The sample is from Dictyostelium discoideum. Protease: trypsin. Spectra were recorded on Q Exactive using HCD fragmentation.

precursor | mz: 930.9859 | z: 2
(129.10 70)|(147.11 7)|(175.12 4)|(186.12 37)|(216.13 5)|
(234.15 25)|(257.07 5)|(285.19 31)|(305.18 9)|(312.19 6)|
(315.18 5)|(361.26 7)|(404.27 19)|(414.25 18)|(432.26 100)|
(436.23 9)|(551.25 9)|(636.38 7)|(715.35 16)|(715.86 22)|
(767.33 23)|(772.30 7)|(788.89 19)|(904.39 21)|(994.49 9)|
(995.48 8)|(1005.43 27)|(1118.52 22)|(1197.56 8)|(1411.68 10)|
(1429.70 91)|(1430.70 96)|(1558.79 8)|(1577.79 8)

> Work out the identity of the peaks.
147.11,y1 +K
234.15,y2 +S
305.18,y3 +A
436.23,y4 +M
551.25,y5 +D
767.33,y7 +SE
904.39,y8 +H
1005.43,y9 +T
1118.52,y10 +L
1429.70,y13 +PTL
715.35,y13²⁺
788.89,y14²⁺ +F
285.19,b3 +VGK
432.26,b4 +F
216.13,y2-H2O
1411.68,y13-H2O
414.25,b4-H2O
129.10,a2
404.27,a4
186.12,int GK
312.19,int PTL
715.86,y13²⁺ 13C
1430.70,y13 13C

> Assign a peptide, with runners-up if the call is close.
VGKFPTLLTHSEDMASK, firm

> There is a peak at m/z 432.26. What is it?
The peak at m/z 432.26 is assigned to b4, which represents the first 4 residues (VGKF), charge 1+.